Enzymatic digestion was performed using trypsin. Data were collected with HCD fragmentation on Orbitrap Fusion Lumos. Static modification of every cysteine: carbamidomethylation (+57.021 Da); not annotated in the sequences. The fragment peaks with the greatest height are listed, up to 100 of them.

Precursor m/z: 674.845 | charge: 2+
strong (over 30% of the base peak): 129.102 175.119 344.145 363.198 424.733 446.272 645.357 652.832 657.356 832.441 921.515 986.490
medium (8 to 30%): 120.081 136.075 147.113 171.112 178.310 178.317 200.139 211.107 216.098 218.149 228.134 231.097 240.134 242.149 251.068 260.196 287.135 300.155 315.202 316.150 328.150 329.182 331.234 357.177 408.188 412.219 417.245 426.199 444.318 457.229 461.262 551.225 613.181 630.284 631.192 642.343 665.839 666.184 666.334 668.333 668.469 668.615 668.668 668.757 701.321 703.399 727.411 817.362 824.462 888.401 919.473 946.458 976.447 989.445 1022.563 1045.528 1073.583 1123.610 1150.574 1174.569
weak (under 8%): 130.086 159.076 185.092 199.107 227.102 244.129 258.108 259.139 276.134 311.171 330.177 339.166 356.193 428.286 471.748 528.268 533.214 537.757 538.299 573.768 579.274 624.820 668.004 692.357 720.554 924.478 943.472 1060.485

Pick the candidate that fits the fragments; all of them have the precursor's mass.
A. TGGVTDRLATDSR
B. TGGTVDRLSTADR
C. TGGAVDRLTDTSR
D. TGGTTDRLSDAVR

C, that is, TGGAVDRLTDTSR. Ion matches (b and y): 4 for A, 4 for B, 10 for C and 5 for D.

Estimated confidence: 99%
Peaks accounted for: b2 (159.076), y1 (175.119), b3 (216.098), internal GAV (228.134), a4 (259.139), b4 (287.135), y3 (363.198), y7^2 (424.733), y5 (579.274), precursor-18^2 (665.839), precursor-17^2 (666.334), y6 (692.357), y8-17 (946.458), b10 (986.490), y9-17 (1045.528), b12 (1174.569)